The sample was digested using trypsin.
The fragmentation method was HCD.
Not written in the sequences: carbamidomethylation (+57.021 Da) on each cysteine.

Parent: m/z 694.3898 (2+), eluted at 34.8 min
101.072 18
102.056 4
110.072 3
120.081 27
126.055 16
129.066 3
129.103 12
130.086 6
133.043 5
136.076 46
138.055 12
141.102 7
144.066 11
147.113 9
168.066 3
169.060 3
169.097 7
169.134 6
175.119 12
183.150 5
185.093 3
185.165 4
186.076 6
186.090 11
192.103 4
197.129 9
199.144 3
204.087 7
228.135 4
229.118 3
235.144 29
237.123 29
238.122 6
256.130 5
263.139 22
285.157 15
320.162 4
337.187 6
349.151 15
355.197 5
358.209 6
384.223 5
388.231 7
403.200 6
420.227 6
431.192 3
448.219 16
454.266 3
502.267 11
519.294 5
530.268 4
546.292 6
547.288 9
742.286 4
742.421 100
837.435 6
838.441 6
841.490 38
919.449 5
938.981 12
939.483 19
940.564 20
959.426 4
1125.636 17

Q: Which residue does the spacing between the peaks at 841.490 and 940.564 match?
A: For a gap of 99.074, the match is valine (V), with residue mass 99.068.

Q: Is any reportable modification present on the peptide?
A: Modifications to report: none.

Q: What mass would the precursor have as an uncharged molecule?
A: M = (m/z − 1.00728) × 2 = 1386.765 Da.

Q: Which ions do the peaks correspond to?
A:
175.12 y1
388.23 y3
742.42 y7
841.49 y8
940.56 y9
1125.64 y11
263.14 b2
320.16 b3
448.22 b4
547.29 b5
431.19 b4-NH3
530.27 b5-NH3
235.14 a2
420.23 a4
519.29 a5
169.13 VP-CO internal
185.09 PS internal
197.13 VP internal
199.14 VV internal
228.14 QV internal
256.13 PSA internal
285.16 GQV internal
349.15 YGQ internal
355.20 VPSA internal
384.22 GQVV internal
454.27 PSAVV internal
101.07 imm. Q
136.08 imm. Y

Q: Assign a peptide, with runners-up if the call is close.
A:
1) VYGQVVPSAVVNR (almost certain)

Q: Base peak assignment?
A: m/z 742.421 is y7: the last 7 residues (PSAVVNR), charge 1+.

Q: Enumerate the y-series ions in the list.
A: y1, y3, y7, y8, y9 and y11.

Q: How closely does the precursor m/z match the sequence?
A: The error is +2.2 ppm, given a calculated m/z of 694.3883.